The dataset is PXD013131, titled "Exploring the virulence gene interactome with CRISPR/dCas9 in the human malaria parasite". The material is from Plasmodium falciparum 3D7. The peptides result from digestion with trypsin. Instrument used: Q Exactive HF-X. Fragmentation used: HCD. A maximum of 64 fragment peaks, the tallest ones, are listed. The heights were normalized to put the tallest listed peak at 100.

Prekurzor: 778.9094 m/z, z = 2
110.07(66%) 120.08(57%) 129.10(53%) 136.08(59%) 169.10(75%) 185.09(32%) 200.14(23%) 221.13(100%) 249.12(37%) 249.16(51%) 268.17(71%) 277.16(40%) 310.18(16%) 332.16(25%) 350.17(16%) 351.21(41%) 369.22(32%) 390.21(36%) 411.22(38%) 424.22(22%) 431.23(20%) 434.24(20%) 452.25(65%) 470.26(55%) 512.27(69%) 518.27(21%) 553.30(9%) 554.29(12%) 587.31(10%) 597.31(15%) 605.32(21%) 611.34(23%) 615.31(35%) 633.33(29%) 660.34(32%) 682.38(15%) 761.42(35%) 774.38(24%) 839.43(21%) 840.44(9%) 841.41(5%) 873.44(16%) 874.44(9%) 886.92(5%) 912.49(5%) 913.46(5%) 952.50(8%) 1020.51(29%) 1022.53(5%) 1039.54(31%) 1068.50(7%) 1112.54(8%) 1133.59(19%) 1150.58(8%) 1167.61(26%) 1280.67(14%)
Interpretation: YIFLFVNPTSGGNK
Match confidence: probable, 90%
Chemical formula: C74H109N17O20; Monoisotopic mass: 1555.8035 Da; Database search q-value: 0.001; From protein: Diacylglycerol kinase (PF3D7_1471400, Q8IKC5); Protein positions: 3-16; Species: Plasmodium falciparum; Order not shown by the fragments: Y1-I2, P8-K14
Peak identities: 120.08 [imm(F)], 129.10 [y1-H2O], 136.08 [imm(Y)], 249.16 [a2], 277.16 [b2], 424.22 [b3], 660.34 [y7], 774.38 [y8], 873.44 [y9], 1020.51 [y10], 1133.59 [y11], 1280.67 [y12]